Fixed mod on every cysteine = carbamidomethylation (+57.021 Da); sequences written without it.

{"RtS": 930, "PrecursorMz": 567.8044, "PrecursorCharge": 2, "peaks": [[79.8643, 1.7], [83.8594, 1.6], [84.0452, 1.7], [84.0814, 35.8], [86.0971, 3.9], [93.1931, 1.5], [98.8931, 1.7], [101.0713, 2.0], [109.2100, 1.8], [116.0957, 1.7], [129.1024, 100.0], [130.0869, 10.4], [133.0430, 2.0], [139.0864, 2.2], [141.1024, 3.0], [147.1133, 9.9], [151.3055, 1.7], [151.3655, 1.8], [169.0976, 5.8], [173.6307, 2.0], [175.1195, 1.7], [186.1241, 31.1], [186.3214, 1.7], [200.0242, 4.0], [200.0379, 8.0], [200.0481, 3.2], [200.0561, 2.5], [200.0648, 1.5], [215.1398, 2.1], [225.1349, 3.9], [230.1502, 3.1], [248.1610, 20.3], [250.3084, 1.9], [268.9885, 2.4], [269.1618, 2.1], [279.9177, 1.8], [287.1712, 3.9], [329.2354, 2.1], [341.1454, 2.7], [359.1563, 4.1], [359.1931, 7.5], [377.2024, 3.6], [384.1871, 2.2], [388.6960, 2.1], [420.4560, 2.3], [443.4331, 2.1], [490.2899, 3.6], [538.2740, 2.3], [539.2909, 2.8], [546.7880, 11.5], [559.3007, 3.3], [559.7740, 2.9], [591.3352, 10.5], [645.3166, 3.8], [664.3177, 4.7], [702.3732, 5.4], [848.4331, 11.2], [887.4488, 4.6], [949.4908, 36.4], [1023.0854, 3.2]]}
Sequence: GKTEQTLETK
Reliability: very strong, 99%
Elemental formula: C47H83N13O19
Error: +1.3 ppm
Share of listed intensity explained: 79%
Backbone bonds with an ion: 8 of 9
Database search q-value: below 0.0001
Protein: Pyridine nucleotide-disulfide oxidoreductase (FUT82_17000, A0A0B7GSM5)
Location: 641-650
Neutral mass: 1133.594 Da
Explained peaks: 84.0452 imm. E-H2O | 84.0814 imm. K-NH3 | 86.0971 imm. L/I | 101.0713 imm. Q | 129.1024 y1-H2O | 130.0869 y1-NH3 | 147.1133 y1 | 169.0976 b2-NH3 | 186.1241 b2 | 215.1398 int TL | 230.1502 y2-H2O | 248.1610 y2 | 269.1618 b3-H2O | 287.1712 b3 | 341.1454 int TEQ-H2O | 359.1563 int TEQ | 359.1931 y3-H2O | 377.2024 y3 | 490.2899 y4 | 539.2909 y9 2+ | 559.3007 parent-NH3 2+ | 591.3352 y5 | 645.3166 b6 | 702.3732 y6-NH3 | 848.4331 y7 | 887.4488 b8 | 949.4908 y8

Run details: Enzyme: trypsin. The spectra were recorded on Q Exactive.